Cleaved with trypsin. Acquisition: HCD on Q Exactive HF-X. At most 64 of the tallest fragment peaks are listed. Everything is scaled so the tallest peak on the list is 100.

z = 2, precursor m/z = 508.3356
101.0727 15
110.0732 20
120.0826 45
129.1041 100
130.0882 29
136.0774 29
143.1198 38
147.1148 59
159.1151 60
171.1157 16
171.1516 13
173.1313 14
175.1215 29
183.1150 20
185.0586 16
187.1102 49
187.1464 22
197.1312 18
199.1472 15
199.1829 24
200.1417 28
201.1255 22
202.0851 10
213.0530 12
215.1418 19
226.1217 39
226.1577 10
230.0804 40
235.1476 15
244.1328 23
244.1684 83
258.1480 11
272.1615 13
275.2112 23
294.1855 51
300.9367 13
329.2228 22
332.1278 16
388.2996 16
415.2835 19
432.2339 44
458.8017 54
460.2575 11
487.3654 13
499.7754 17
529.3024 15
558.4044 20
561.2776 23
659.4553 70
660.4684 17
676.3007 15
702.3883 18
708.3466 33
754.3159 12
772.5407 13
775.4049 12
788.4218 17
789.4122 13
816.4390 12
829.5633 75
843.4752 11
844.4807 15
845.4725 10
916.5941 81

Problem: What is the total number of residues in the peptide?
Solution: Residues: 10.

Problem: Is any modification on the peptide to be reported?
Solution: Nope.

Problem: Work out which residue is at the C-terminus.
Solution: K, that is, lysine.

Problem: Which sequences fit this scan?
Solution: VSGLTAVIKK
Confidence: high
Lower-ranked matches: none found

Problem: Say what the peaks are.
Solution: {"y_1-18": 129.10, "y_1-17": 130.09, "y_1": 147.11, "a_2": 159.12, "b_2": 187.11, "b_3-18": 226.12, "b_3": 244.13, "SGL internal": 258.15, "GLT internal": 272.16, "y_2": 275.21, "y_3": 388.30, "y_8^2+": 415.28, "y_9^2+": 458.80, "y_4": 487.37, "b_6": 529.30, "y_5": 558.40, "y_6": 659.46, "y_7": 772.54, "y_8": 829.56, "y_9": 916.59}